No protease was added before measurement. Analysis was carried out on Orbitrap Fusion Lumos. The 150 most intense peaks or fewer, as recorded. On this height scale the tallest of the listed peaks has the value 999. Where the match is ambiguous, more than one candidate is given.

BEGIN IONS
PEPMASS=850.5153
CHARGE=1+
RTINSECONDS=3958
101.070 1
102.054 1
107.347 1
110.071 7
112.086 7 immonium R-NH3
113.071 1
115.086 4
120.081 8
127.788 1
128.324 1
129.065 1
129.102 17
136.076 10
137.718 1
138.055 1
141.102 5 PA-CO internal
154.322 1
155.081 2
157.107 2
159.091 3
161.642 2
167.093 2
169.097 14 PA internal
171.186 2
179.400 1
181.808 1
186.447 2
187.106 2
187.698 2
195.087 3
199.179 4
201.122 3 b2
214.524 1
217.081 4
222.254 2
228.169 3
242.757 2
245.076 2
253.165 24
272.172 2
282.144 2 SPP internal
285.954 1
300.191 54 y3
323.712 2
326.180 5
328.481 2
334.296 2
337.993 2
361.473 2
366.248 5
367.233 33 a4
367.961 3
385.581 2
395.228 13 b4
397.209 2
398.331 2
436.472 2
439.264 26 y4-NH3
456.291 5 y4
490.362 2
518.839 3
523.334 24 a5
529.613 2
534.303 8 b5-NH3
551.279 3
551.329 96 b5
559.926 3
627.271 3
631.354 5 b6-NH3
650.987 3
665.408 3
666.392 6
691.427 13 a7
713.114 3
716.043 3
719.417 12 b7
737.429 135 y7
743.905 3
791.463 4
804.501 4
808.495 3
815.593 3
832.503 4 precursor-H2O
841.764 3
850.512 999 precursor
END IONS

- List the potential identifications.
  LSPPRPAL (95%)

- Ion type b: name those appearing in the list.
  b2, b4, b5 and b7.